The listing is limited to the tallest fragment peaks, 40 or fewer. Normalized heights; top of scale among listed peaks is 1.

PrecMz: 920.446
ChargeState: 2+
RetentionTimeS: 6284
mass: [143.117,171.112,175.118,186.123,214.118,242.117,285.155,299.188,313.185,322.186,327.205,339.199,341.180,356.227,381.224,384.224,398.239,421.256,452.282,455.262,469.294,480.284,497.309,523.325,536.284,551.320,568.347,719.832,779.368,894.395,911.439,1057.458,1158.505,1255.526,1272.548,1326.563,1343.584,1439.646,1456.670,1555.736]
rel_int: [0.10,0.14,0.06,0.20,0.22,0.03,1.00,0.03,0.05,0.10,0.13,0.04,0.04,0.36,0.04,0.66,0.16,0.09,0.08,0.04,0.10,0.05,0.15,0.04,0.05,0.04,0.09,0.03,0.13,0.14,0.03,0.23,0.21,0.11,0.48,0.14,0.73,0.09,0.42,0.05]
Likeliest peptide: AVNVLANTYDNEDVFR (99%)
Formula: C80H122N22O28; Monoisotopic mass: 1838.8799 Da; Matched intensity: 94%; Backbone bonds with an ion: 13 of 15; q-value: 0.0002; Precursor neutral mass: 1838.877 Da; Cleavage: one end was not made by the enzyme; Order not shown by the fragments: A1-V2, N11-E12
Peaks accounted for:
- 285.155: b(3)
- 1343.584: y(11)
- 384.224: b(4)
- 1272.548: y(10)
- 1456.670: y(12)
- 356.227: a(4)
- 1057.458: y(8)
- 214.118: int. VN
- 1158.505: y(9)
- 186.123: int. VN-CO
- 398.239: int. NVLA
- 497.309: b(5)
- 1326.563: y(11)-NH3
- 171.112: b(2)
- 894.395: y(7)
- 779.368: y(6)
- 327.205: int. NVL
- 1255.526: y(10)-NH3
- 143.117: a(2)
- 322.186: y(2)
- 421.256: y(3)
- 1439.646: y(12)-NH3
- 568.347: b(6)
- 175.118: y(1)
- 480.284: b(5)-NH3
- 1555.736: y(13)
- 536.284: y(4)
- 313.185: int. VNV
- 551.320: b(6)-NH3
- 719.832: y(12)-H2O 2+
- 911.439: p-H2O 2+

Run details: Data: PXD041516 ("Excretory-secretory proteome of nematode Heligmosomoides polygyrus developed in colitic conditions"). Origin (species): Heligmosomoides polygyrus bakeri. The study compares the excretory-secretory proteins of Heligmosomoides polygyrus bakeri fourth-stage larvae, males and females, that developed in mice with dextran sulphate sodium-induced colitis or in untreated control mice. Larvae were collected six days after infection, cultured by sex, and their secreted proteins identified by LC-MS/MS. Sample conditions: material: excretory-secretory products; time: L4 stage (6 days post infection). Protease used: trypsin. Instrument | LTQ Orbitrap Elite.